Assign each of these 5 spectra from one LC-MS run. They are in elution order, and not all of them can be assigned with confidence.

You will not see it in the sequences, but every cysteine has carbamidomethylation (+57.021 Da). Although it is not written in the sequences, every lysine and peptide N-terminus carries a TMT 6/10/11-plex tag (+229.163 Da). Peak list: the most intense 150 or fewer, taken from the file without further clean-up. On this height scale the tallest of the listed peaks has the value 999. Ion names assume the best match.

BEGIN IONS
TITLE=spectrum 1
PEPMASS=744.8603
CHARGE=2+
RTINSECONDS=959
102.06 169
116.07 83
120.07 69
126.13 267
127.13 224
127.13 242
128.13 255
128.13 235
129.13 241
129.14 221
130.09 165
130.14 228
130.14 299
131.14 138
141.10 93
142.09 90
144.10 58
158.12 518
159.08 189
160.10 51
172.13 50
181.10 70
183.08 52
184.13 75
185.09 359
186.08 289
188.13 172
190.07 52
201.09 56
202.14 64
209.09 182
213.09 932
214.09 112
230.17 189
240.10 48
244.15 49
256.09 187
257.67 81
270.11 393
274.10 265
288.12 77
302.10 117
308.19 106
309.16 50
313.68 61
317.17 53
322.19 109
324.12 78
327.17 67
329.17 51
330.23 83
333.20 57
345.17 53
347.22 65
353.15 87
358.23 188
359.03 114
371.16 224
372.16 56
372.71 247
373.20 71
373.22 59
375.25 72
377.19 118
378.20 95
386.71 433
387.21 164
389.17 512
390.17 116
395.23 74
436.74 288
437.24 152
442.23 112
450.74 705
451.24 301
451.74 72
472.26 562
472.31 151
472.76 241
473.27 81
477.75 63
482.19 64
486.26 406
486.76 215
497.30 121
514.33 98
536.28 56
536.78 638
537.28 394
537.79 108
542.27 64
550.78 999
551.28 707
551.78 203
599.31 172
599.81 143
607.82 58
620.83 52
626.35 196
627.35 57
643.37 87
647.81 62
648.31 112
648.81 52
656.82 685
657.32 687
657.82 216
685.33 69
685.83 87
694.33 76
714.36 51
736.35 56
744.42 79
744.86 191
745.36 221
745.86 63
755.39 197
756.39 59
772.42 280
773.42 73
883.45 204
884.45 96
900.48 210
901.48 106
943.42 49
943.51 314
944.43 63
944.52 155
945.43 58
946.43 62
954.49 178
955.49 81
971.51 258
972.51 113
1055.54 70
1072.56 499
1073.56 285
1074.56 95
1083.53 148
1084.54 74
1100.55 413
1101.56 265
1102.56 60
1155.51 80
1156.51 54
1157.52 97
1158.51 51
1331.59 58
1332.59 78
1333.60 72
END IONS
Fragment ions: y1 120.07; y4 389.17; b1 358.23; b2 514.33; b3 643.37; b4 772.42; b5 900.48; b5(2+) 450.74; b6 971.51; b6(2+) 486.26; b7 1100.55; b7(2+) 550.78; b8(2+) 599.31; b9(2+) 656.82; b10(2+) 685.33; y1-18 102.06; y2-18 159.08; y3-18 274.10; y4-18 371.16; b2-17 497.30; b3-17 626.35; b4-17 755.39; b5-17 883.45; b5-17(2+) 442.23; b6-17 954.49; b6-17(2+) 477.75; b7-17 1083.53; b7-17(2+) 542.27; b9-18(2+) 647.81; b9-17(2+) 648.31; a1 330.23; a4 744.42; a6 943.51; a7 1072.56; precursor-17(2+) 736.35; precursor(2+) 744.86; internal AE-18 183.08; internal PD-28 185.09; internal AE 201.09; internal PD 213.09; internal PDG 270.11; intact tag 230.17; tag reporter 126.13; tag reporter 127.13; tag reporter 127.13; tag reporter 128.13; tag reporter 128.13; tag reporter 129.13; tag reporter 129.14; tag reporter 130.14; tag reporter 130.14; tag reporter 131.14; internal PD iso1 214.09; y4-18 iso1 372.16; y4 iso1 390.17; b5(2+) iso1 451.24; b5(2+) iso2 451.74; b6(2+) iso1 486.76; b7(2+) iso1 551.28; b7(2+) iso2 551.78; b8(2+) iso1 599.81; b3-17 iso1 627.35; b9-17(2+) iso1 648.81; b9(2+) iso1 657.32; b9(2+) iso2 657.82; b10(2+) iso1 685.83; precursor(2+) iso1 745.36; precursor(2+) iso2 745.86; b4-17 iso1 756.39; b4 iso1 773.42; b5-17 iso1 884.45; b5 iso1 901.48; a6 iso1 944.52; b6-17 iso1 955.49; b6 iso1 972.51; a7 iso1 1073.56; a7 iso2 1074.56; b7-17 iso1 1084.54; b7 iso1 1101.56; b7 iso2 1102.56
What it could be:
* QREEQAEPDGT: confident, 99%
PTMs: only the fixed ones
Mass error: +0.4 ppm
Share of listed intensity explained: 67%
Neutral mass: 1487.706 Da

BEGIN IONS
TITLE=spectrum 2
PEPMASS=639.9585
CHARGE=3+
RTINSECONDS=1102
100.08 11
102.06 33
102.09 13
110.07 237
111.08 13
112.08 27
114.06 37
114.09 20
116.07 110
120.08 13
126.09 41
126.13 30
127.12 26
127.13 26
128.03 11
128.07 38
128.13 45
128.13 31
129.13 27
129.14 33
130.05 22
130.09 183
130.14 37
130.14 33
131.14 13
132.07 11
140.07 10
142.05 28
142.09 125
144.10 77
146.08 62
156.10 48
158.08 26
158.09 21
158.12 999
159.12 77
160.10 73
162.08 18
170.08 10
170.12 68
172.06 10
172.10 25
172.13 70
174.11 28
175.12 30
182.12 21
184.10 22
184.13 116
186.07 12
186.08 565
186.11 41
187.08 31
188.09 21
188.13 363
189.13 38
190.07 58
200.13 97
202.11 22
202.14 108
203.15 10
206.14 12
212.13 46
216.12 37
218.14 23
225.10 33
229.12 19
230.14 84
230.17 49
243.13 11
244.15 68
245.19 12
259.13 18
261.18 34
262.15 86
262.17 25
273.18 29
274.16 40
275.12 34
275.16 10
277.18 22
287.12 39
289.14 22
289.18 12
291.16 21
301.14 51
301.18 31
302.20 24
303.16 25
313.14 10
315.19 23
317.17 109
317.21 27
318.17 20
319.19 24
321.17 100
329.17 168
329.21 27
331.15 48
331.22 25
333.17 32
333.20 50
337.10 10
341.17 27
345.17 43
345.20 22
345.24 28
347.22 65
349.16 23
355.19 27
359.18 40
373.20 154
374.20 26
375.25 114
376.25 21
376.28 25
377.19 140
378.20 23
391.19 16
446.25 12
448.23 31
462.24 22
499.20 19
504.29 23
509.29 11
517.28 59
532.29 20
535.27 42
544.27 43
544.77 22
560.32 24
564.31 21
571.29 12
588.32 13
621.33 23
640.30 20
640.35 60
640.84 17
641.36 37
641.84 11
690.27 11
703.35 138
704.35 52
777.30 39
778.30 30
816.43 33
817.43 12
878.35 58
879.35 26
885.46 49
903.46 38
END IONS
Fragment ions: y1 175.12; y2 262.15; y3 391.19; y6 690.27; y7 777.30; y8 878.35; b1 331.22; b3 517.28; b4 588.32; b5 703.35; b6 816.43; b7 903.46; b9(2+) 571.29; y1-17 158.09; y9-18(2+) 499.20; b7-18 885.46; immonium E 102.06; immonium H 110.07; intact tag 230.17; tag reporter 126.13; tag reporter 127.12; tag reporter 127.13; tag reporter 128.13; tag reporter 128.13; tag reporter 129.13; tag reporter 129.14; tag reporter 130.14; tag reporter 130.14; tag reporter 131.14; immonium H iso1 111.08; b5 iso1 704.35; y7 iso1 778.30; b6 iso1 817.43; y8 iso1 879.35
What it could be:
* TGEADLSHTSSD(-h2o)DESR: doubtful, 15%
* TGEADLSHTSSDD(-h2o)ESR: doubtful, 15%
Neutral mass: 1916.854 Da

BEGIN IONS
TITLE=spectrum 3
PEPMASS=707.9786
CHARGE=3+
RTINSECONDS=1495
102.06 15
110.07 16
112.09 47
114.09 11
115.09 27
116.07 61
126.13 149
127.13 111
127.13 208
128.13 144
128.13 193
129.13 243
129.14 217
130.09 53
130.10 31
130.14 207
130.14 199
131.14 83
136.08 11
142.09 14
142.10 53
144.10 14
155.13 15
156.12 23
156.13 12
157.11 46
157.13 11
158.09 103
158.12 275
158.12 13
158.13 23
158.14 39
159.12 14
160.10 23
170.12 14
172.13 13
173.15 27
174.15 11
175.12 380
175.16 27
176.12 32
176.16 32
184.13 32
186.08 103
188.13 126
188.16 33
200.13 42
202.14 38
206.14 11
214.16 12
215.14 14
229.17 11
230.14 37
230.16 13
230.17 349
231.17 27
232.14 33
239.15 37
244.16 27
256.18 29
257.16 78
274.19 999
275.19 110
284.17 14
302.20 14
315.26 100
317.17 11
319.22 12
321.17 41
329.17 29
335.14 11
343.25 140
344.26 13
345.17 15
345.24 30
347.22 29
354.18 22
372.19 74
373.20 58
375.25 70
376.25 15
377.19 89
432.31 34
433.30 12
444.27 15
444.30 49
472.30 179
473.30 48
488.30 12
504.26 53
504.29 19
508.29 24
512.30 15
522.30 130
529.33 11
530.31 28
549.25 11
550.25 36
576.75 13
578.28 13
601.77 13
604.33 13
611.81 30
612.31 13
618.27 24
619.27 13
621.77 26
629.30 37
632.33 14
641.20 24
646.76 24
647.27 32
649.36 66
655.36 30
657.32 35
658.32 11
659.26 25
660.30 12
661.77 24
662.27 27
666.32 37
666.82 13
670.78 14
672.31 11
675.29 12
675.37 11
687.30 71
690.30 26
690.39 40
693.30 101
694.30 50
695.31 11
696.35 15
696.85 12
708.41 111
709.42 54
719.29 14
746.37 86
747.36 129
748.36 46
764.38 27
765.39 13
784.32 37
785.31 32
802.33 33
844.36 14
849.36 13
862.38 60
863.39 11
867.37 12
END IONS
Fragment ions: y1 175.12; y2 274.19; y4 549.25; y6 693.30; y9(2+) 611.81; b1 343.25; b2 472.30; b3 632.33; b4 747.36; b6(2+) 629.30; b11(2+) 867.37; y1-18 157.11; y1-17 158.09; y2-18 256.18; y2-17 257.16; y3-17 372.19; y5-18 618.27; y6-18 675.29; a1 315.26; a2 444.30; a3 604.33; internal KGD 530.31; immonium E 102.06; immonium R-17 112.09; intact tag 230.17; tag reporter 126.13; tag reporter 127.13; tag reporter 127.13; tag reporter 128.13; tag reporter 128.13; tag reporter 129.13; tag reporter 129.14; tag reporter 130.14; tag reporter 130.14; tag reporter 131.14; y1 iso1 176.12; intact tag iso1 231.17; y2 iso1 275.19; b1 iso1 344.26; b2 iso1 473.30; y9(2+) iso1 612.31; y5-18 iso1 619.27; y6 iso1 694.30; y6 iso2 695.31; b4 iso1 748.36
What it could be:
* IECDDKGDGSCDVR with a calcium ion in place of two protons (+37.947 Da) (unlocalised): fairly confident, 90%
Neutral mass: 2120.914 Da

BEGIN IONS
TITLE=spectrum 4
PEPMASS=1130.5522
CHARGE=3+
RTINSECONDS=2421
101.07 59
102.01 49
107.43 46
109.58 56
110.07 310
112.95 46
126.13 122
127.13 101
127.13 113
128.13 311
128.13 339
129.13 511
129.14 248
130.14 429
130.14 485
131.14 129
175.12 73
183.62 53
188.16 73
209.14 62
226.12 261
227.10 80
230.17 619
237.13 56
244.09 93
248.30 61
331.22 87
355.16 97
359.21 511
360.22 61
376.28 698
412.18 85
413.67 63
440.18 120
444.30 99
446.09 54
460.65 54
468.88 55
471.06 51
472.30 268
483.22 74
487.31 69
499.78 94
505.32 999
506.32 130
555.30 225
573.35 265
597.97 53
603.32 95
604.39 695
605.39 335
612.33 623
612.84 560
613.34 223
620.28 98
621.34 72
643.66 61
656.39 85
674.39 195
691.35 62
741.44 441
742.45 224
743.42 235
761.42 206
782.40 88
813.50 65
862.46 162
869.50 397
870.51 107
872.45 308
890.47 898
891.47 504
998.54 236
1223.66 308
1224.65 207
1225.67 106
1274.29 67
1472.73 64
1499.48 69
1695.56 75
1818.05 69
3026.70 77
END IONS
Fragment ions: y1 376.28; y2 505.32; y3 604.39; y4 741.44; y6 869.50; y7 998.54; y7(2+) 499.78; y9 1223.66; y9(2+) 612.33; b1 359.21; b2 472.30; b3 573.35; b4 674.39; b5 761.42; b6 890.47; y2-18 487.31; y8-17(2+) 555.30; y9-18(2+) 603.32; b4-18 656.39; b5-18 743.42; b6-18 872.45; a1 331.22; a2 444.30; internal HV-28 209.14; internal PQ 226.12; internal EP 227.10; internal HV 237.13; internal DQ 244.09; internal PQE 355.16; internal PQEG 412.18; internal PQEGA 483.22; internal PQEGAH 620.28; immonium Q 101.07; immonium H 110.07; intact tag 230.17; tag reporter 126.13; tag reporter 127.13; tag reporter 127.13; tag reporter 128.13; tag reporter 128.13; tag reporter 129.13; tag reporter 129.14; tag reporter 130.14; tag reporter 130.14; tag reporter 131.14; b1 iso1 360.22; y2 iso1 506.32; y3 iso1 605.39; y9(2+) iso1 612.84; y9(2+) iso2 613.34; y6 iso1 870.51; b6 iso1 891.47; y9 iso1 1224.65; y9 iso2 1225.67
What it could be:
* EITTSEPGSSEMGASDQLDPQEGAHVEK isolated at M+2: fairly confident, 90%
PTMs: only the fixed ones
Share of listed intensity explained: 88%
From protein: Golgi-specific brefeldin A-resistance guanine nucleotide exchange factor 1 (Gbf1, Q6DFZ1)
Taxon: Mus musculus
Neutral mass: 3388.635 Da (M+2 peak)

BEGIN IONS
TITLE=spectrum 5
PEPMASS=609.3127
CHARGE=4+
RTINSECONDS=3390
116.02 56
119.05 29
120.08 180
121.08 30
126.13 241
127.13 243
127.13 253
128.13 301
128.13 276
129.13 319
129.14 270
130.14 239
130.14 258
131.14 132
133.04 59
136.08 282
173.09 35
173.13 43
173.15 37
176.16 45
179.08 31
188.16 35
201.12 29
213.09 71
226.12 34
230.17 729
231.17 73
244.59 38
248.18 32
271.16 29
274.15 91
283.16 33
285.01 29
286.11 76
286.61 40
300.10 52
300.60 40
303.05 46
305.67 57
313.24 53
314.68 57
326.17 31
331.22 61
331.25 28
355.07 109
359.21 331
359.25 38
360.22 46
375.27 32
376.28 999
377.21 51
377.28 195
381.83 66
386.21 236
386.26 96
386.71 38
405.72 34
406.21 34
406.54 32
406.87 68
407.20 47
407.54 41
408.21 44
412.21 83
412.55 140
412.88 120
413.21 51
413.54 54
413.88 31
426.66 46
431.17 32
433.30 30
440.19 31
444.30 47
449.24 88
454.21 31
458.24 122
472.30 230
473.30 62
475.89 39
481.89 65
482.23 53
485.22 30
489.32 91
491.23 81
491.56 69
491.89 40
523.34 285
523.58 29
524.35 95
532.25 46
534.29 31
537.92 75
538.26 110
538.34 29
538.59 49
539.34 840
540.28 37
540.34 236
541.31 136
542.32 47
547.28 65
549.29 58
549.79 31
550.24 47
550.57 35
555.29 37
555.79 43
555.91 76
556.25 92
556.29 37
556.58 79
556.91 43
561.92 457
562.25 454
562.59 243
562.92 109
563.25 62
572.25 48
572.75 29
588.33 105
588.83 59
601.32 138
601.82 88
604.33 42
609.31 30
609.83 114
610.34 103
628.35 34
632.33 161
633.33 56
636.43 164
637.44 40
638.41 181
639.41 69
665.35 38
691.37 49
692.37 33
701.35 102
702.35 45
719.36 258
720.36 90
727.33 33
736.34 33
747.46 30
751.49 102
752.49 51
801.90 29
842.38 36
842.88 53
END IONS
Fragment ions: y1 376.28; y2 539.34; y3 638.41; y4 751.49; y9(2+) 665.35; y12(2+) 801.90; b1 359.21; b2 472.30; b3 632.33; b4 719.36; y1-17 359.25; b4-18 701.35; a1 331.22; a2 444.30; a3 604.33; a4 691.37; immonium C(cam) 133.04; immonium Y 136.08; intact tag 230.17; tag reporter 126.13; tag reporter 127.13; tag reporter 127.13; tag reporter 128.13; tag reporter 128.13; tag reporter 129.13; tag reporter 129.14; tag reporter 130.14; tag reporter 130.14; tag reporter 131.14; intact tag iso1 231.17; b1 iso1 360.22; y1 iso1 377.28; b2 iso1 473.30; y2 iso1 540.34; b3 iso1 633.33; y3 iso1 639.41; a4 iso1 692.37; b4-18 iso1 702.35; b4 iso1 720.36; y4 iso1 752.49
What it could be:
* ELCSLASDLSQPDLVYK, carrying a calcium ion in place of two protons (+37.947 Da) at an undetermined site: fairly confident, 90%
From protein: Proteasome adapter and scaffold protein ECM29 (Ecpas, Q6PDI5)
Taxon: Mus musculus
Neutral mass: 2433.222 Da

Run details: In terms of species, the sample is from Mus musculus. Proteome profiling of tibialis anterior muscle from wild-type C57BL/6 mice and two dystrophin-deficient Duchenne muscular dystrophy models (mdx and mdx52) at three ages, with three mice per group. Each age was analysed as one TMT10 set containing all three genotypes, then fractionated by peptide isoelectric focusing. Conditions of this sample: strain: C57BL/6 background; material: tibialis anterior muscle; health: mixed: healthy and Duchenne muscular dystrophy models; multiplexed genotypes: wild type, mdx, mdx52 (3 mice each); fraction: IEF fraction 15. For digestion, trypsin was used. Precursors were fragmented using HCD; instrument: Q Exactive.